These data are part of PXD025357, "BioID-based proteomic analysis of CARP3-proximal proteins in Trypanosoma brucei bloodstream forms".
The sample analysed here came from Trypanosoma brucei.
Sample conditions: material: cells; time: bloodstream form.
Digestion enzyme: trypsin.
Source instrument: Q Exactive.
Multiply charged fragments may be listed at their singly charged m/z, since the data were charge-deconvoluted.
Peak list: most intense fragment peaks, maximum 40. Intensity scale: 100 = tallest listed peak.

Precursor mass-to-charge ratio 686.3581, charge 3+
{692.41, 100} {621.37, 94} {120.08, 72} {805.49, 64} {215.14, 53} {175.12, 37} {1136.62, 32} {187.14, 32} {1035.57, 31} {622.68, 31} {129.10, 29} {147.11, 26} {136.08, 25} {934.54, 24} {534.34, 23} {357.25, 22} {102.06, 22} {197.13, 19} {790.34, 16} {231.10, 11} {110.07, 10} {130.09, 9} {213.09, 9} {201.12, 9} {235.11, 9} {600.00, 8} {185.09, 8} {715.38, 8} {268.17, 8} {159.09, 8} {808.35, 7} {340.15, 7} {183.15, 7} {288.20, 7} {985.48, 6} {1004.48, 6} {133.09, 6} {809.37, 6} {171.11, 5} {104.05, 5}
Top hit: LTAGGSSM[Oxidation]SLTTELASFVLR (prob. 99%)
Elemental formula: C88H149N23O31S
Calculated mass: 2056.0511 Da
Error: +0.7 ppm
Share of listed intensity explained: 69%
Protein match: Cilia- and flagella-associated protein 206 (Tb07.2F2.600, Q57VI3)
Species: Trypanosoma brucei
Precursor neutral mass: 2056.052 Da
Order not fixed by the main ion series: L1-T2, A3-S9, L10-T12, F17-V18
Assigned peaks: 175.12 (y1); 288.20 (y2); 534.34 (y4); 621.37 (y5); 692.41 (y6); 805.49 (y7); 934.54 (y8); 215.14 (b2); 808.35 (b9); 197.13 (b2-H2O); 268.17 (b3-H2O); 790.34 (b9-H2O); 1004.48 (b11-H2O); 187.14 (a2); 201.12 (int(SL)); 213.09 (int(TE-H2O)); 231.10 (int(TE)); 235.11 (int(SF)); 102.06 (imm. E); 104.05 (imm. M); 120.08 (imm. F)